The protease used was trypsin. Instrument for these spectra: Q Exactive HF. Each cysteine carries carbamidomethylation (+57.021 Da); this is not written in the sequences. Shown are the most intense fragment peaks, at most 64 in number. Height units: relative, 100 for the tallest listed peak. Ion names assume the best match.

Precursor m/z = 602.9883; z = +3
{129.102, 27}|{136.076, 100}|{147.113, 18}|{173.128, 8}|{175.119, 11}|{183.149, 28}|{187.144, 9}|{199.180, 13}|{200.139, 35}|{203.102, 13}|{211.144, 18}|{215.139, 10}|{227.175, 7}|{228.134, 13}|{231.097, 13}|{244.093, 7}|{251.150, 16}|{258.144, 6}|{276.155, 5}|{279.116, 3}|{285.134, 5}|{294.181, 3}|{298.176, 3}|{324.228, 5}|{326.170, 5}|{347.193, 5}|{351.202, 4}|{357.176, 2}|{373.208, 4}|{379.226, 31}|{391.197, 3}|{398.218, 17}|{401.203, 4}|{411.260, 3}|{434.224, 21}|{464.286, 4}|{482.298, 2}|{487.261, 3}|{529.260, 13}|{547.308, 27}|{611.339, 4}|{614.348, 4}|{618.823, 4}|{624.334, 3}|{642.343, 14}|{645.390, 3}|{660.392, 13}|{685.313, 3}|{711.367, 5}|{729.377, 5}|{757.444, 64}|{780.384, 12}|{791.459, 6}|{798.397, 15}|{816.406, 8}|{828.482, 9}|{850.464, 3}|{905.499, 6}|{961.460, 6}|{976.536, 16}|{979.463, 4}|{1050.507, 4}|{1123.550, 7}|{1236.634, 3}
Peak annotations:
y1-H2O: 129.102
Imm-Y: 136.076
y1: 147.113
int. PI-CO: 183.149
int. II-CO: 199.180
int. PI: 211.144
int. II: 227.175
b2: 251.150
y2-H2O: 258.144
y2: 276.155
int. FM: 279.116
int. HF: 285.134
int. PII: 324.228
y3: 347.193
y7^2: 379.226
b3: 398.218
int. ISAE: 401.203
int. PIIS: 411.260
y4: 434.224
int. PIISA: 482.298
b4: 529.260
y5: 547.308
int. PIISAE: 611.339
a5: 614.348
b5-H2O: 624.334
b5: 642.343
y6: 660.392
b6-H2O: 711.367
b6: 729.377
y7: 757.444
b7-H2O: 798.397
b7: 816.406
y8: 828.482
b8-H2O: 961.460
b8: 979.463
b9: 1050.507
First choice: IHFMLSSYAPIISAEK (high, 99%)
PTMs: none
Formula: C84H131N19O23S
Theoretical neutral mass: 1805.9386 Da
Backbone bonds with an ion: 14 of 15
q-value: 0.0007